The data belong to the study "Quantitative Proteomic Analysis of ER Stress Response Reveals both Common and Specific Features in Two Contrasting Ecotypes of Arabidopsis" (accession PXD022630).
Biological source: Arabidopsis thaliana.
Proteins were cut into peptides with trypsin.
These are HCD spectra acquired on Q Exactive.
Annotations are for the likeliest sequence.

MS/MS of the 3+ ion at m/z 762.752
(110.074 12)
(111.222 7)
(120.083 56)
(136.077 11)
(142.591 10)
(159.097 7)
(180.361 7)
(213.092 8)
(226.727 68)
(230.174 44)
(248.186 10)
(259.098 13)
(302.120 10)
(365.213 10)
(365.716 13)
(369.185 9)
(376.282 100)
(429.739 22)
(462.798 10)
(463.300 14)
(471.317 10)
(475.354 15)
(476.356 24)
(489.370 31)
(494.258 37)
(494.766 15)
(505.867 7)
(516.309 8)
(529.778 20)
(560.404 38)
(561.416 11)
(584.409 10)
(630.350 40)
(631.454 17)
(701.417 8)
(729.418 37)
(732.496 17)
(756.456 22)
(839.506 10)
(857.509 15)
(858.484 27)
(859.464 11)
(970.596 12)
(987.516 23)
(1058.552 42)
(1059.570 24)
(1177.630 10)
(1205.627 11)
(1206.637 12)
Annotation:
y1 +K(+229.16)	376.282
y2 +I	489.370
y3 +A	560.404
y4 +A	631.454
y5 +T	732.496
b3 +(+229.16)-NAT	516.309
b4 +N	630.350
b5 +V	729.418
b7 +EE	987.516
b8 +A	1058.552
b9 +F	1205.627
a9	1177.630
int EE	259.098
F immonium	120.083
tag ion	230.174
y3 isotope	561.416
b8 isotope	1059.570
b9 isotope	1206.637
Possible sequences:
1. (+229.16)-NATNVEEAFMAM(+15.99)TAAIK(+229.16), 0.70
2. (+229.16)-NATNVEEAFM(+15.99)AMTAAIK(+229.16), 0.30
These differ only in where the modification sits.
Precursor neutral mass: 2285.234 Da